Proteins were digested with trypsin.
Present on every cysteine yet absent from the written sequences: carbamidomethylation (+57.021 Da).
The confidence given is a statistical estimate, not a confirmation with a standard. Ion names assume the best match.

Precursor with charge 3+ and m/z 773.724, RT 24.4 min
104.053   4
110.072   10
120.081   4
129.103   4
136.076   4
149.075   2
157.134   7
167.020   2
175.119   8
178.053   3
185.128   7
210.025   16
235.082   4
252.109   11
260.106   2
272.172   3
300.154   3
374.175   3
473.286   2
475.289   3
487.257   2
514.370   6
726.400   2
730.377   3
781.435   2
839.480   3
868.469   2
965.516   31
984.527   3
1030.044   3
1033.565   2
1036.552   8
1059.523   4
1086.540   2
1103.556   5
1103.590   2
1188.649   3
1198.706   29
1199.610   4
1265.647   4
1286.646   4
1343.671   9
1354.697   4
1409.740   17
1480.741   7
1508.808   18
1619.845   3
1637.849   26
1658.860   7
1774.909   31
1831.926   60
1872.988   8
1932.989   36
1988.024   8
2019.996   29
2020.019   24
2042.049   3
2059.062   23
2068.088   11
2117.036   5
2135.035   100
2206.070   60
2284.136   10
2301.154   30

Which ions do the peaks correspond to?
| m/z | ion |
|---|---|
| 175.12 | y1 |
| 1409.74 | y12 |
| 1508.81 | y13 |
| 1637.85 | y14 |
| 1774.91 | y15 |
| 1831.93 | y16 |
| 1932.99 | y17 |
| 2020.02 | y18 |
| 2135.04 | y19 |
| 2206.07 | y20 |
| 185.13 | b2 |
| 300.15 | b3 |
| 1619.85 | y14-H2O |
| 2117.04 | y19-H2O |
| 157.13 | a2 |
| 110.07 | H immonium |
| 136.08 | Y immonium |

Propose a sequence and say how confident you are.
IADSTGHEVGYIREESSLISR - 0.99